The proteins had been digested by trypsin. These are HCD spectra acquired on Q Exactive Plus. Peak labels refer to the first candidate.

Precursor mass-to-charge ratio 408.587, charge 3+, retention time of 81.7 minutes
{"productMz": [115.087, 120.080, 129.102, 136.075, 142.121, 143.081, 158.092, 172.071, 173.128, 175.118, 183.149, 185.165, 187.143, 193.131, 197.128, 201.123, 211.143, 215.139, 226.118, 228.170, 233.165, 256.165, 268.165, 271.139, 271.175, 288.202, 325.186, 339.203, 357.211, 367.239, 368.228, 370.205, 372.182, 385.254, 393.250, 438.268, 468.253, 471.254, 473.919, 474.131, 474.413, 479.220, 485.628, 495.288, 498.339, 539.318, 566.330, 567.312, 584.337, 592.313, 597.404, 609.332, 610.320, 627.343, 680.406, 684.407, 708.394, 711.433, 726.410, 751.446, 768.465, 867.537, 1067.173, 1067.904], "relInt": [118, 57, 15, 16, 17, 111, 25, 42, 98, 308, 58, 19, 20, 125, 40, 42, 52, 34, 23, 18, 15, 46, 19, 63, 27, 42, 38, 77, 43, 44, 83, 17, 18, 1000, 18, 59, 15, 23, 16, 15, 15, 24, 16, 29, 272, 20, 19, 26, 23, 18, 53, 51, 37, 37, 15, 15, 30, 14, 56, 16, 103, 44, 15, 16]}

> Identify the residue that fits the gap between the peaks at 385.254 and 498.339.
With a residue mass of 113.084, leucine or isoleucine (L/I) matches the gap of 113.085.

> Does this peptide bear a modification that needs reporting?
No, there is none to report.

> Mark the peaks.
115.09 a2
143.08 b2
158.09 y1-NH3
172.07 int. GN
173.13 int. TV-CO
175.12 y1
183.15 int. LP-CO
187.14 int. LT-CO
193.13 y3 2+
197.13 int. LT-H2O
201.12 int. TV
211.14 int. LP
215.14 int. LT
228.17 a3
256.17 b3
271.14 int. VGN
271.18 y2-NH3
288.20 y2
339.20 b4-H2O
357.21 b4
368.23 y3-NH3
370.21 int. VGNV
385.25 y3
438.27 b5-H2O
495.29 b6-H2O
498.34 y4
597.40 y5
609.33 b7-H2O
610.32 b7-NH3
627.34 b7
708.39 b8-H2O
726.41 b8
751.45 y7-NH3
768.47 y7
867.54 y8

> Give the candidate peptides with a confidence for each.
AALTVGNVLPLR
Conf.: secure, 99%
Next best: none found

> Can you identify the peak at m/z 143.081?
m/z 143.081 represents b2, namely the first 2 residues (AA), charge 1+.

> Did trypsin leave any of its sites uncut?
Missed cleavages: none.

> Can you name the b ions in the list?
b2, b3, b4, b7 and b8.